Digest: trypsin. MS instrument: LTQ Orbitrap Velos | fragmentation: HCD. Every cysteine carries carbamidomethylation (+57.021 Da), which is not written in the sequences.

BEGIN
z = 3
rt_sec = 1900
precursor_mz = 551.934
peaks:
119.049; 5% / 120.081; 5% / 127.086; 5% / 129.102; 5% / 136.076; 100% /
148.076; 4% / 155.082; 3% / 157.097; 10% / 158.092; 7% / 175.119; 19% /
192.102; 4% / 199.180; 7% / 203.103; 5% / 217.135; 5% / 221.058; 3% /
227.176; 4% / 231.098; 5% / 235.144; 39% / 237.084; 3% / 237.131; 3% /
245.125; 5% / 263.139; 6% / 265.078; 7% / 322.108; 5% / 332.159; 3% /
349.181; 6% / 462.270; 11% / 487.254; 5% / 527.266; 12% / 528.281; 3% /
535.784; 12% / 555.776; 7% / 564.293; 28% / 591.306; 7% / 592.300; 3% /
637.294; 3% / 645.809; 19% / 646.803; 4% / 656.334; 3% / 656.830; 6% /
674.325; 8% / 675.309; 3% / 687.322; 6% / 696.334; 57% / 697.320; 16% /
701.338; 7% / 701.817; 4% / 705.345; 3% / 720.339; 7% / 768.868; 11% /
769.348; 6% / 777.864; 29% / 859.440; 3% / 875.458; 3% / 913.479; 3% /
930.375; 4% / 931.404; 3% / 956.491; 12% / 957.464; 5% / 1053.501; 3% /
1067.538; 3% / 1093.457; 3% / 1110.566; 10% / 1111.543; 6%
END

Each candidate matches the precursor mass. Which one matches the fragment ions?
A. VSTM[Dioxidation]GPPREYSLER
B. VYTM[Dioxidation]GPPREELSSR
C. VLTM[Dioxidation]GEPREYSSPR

B.

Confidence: 90%
Fragment assignments: int(GP-CO) at 127.086, imm. Y at 136.076, int(GP) at 155.082, y1-NH3 at 158.092, y1 at 175.119, int(M[Dioxidation]G) at 221.058, a2 at 235.144, b2-H2O at 245.125, b2 at 263.139, int(TM[Dioxidation]G) at 322.108, y3-NH3 at 332.159, y3 at 349.181, y4 at 462.270, y8++ at 487.254, y9-NH3++ at 527.266, int(REEL) at 528.281, y9++ at 535.784, y10-NH3++ at 555.776, y10++ at 564.293, y5 at 591.306, y11-NH3++ at 637.294, y11++ at 645.809, y12-H2O++ at 687.322, y12++ at 696.334, y13-H2O++ at 768.868, y13-NH3++ at 769.348, y13++ at 777.864, y8-NH3 at 956.491, y10-NH3 at 1110.566